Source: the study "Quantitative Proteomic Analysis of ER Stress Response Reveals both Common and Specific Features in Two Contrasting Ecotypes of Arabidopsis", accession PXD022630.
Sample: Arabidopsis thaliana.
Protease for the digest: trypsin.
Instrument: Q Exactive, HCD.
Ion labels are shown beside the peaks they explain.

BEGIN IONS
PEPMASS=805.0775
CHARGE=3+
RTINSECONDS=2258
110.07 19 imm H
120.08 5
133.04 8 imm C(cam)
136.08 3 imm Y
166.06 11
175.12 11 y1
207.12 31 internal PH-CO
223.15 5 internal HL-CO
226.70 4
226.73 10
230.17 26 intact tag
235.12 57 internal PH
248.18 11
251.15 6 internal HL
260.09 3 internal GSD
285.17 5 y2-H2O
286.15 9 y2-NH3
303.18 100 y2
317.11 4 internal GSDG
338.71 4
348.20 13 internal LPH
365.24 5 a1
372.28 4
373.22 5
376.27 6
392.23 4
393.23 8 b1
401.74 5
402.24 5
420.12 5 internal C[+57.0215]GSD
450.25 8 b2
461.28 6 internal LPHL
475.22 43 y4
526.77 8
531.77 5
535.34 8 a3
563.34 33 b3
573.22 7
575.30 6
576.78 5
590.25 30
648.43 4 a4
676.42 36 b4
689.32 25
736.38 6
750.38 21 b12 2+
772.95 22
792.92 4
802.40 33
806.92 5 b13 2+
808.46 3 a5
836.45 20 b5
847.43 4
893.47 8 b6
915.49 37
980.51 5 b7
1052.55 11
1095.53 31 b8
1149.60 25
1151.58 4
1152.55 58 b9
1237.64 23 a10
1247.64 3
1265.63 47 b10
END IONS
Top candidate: [+229.1629]-YGLLC[+57.0215]GSDGLPHLIVNGDQR
Posterior probability: 0.90
Could also be: -
Theoretical neutral mass: 2412.2423 Da
Error: -13.1 ppm
Neutral mass: 2412.211 Da
Order taken from the database: P11-H12, I14-N16, G17-D18